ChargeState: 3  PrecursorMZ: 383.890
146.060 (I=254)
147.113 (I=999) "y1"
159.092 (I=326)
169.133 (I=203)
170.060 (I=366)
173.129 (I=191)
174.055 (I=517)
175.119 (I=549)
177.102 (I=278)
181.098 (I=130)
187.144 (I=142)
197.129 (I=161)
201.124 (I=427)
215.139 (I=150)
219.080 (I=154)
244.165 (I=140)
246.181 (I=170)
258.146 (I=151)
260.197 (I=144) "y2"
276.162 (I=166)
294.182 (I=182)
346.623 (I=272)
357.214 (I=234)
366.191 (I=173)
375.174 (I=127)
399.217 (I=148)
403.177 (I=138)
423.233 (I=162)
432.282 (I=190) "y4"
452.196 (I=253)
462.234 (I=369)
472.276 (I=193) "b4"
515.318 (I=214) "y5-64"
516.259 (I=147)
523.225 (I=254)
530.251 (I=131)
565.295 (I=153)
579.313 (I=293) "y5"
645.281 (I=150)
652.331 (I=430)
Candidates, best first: {"TKELVM[Oxidation]ATLK": 0.98}
PTMs: oxidation on M6
Elemental formula: C50H92N12O16S
Backbone bonds with an ion: 5 of 9
Observed mass: 1148.648 Da

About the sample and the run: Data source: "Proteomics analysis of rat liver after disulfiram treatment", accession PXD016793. The sample was obtained from Rattus norvegicus. Proteolysis was carried out with trypsin. Measured on Q Exactive (HCD).